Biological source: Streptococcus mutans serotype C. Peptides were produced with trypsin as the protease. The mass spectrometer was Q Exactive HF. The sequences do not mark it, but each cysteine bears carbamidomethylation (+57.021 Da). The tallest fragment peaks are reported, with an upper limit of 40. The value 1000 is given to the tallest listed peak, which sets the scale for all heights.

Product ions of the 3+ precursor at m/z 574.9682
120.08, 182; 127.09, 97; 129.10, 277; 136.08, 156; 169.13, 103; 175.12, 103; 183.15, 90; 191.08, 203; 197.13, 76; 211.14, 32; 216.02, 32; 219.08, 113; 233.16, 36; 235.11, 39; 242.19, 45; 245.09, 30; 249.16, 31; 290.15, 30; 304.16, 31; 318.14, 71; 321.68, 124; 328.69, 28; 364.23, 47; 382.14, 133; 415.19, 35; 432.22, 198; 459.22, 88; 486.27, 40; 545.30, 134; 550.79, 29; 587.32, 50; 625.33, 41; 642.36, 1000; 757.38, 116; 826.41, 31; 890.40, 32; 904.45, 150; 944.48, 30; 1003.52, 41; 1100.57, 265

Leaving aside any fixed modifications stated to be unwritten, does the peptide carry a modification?
Yes, specifically oxidation on M1.

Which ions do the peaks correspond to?
mz,ion
642.36,y5
1100.57,y9
191.08,a2
432.22,y3
120.08,immonium F
136.08,immonium Y
904.45,y7
545.30,y4
382.14,b3
321.68,y5(2+)
757.38,y6
219.08,b2
175.12,y1
169.13,internal PV-CO
183.15,internal PI-CO
459.22,internal PVFD
197.13,internal PV
318.14,b3-CH4SO
242.19,internal LK
625.33,y5-NH3
1003.52,y8
235.11,internal AY
211.14,internal PI
304.16,y2
550.79,y9(2+)

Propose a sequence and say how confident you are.
M[+15.9949]AYLKPVFDPIQER
Estimated confidence: confident

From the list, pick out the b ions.
b2 and b3.

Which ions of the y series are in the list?
y1, y2, y3, y4, y5, y6, y7, y8 and y9.

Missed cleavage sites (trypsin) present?
There are none.